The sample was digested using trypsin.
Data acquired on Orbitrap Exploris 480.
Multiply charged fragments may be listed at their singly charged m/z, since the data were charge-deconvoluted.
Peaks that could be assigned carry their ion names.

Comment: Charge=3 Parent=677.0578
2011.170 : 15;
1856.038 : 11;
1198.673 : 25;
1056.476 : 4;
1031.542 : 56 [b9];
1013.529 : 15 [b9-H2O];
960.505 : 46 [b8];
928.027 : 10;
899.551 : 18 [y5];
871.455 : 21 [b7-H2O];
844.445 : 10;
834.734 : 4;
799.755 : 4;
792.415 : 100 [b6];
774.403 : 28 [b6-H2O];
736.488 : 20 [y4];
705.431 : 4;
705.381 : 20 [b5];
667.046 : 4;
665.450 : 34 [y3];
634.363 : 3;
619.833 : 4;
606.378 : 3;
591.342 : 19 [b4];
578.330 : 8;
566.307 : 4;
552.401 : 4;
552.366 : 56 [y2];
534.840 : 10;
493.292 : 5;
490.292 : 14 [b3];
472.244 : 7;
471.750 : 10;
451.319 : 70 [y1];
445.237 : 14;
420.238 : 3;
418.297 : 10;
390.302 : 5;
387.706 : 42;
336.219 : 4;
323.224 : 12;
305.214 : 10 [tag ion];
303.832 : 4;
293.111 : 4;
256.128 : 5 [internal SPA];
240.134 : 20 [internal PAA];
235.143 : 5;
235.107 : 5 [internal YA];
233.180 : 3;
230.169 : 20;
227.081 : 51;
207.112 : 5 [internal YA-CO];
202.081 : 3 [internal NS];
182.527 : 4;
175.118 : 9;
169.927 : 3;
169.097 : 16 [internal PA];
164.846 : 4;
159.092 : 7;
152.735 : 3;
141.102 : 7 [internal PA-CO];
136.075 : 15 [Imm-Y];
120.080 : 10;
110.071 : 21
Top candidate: (tmtpro)-GGATNSPAAVYALTK(tmtpro) - 0.99
Modified residues: a TMTpro tag on the N-terminus and a TMTpro tag on K15
Cleavages seen: 11 of 14
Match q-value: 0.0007
Precursor neutral mass: 2028.152 Da
Order taken from the database: G1-A3, P7-A8